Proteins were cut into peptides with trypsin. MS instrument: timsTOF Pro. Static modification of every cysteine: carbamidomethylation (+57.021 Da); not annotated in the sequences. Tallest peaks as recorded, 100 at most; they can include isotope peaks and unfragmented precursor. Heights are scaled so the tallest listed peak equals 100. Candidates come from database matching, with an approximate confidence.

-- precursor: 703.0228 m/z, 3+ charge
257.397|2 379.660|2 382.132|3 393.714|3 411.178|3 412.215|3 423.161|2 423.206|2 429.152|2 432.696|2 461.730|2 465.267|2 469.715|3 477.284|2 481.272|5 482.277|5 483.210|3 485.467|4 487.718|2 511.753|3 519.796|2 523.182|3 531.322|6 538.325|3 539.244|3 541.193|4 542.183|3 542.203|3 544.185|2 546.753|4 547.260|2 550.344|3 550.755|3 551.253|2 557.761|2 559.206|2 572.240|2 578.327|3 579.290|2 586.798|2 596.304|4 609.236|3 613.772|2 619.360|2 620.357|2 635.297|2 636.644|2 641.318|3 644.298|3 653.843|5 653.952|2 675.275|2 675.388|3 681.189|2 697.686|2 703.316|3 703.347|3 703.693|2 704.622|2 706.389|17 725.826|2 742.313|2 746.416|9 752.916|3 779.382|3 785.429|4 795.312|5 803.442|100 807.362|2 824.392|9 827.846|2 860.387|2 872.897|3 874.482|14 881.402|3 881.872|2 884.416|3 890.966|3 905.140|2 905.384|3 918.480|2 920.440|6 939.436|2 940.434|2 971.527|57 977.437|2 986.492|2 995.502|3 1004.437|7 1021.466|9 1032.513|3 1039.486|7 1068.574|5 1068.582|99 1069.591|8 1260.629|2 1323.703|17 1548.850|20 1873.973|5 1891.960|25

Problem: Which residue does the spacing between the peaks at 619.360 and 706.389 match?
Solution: Here the gap is 87.029, a match for serine (S) with its residue mass of 87.032.

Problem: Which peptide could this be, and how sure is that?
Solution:
1. TNGGNDPKPGTPPAPSSPFLR - near certain

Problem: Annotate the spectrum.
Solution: 619.360 (y5); 706.389 (y6 +S); 803.442 (y7 +P); 874.482 (y8 +A); 971.527 (y9 +P); 1068.582 (y10 +P); 1323.703 (y13 +PGT); 1548.850 (y15 +PK); 1891.960 (y19); 559.206 (b6); 881.402 (b9 +PKP); 469.715 (b10^2 +G); 1039.486 (b11 +T); 785.429 (y7-H2O); 393.714 (y7-NH3^2); 653.843 (y13-NH3^2); 1873.973 (y19-H2O); 541.193 (b6-H2O); 542.183 (b6-NH3); 432.696 (b9-NH3^2); 1021.466 (b11-H2O); 644.298 (b14-NH3^2); 578.327 (int PKPGTP); 1069.591 (y10+i)

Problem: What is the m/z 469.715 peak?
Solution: m/z: 469.715 | Ion: b10^2 | Description: the first 10 residues (TNGGNDPKPG), charge 2+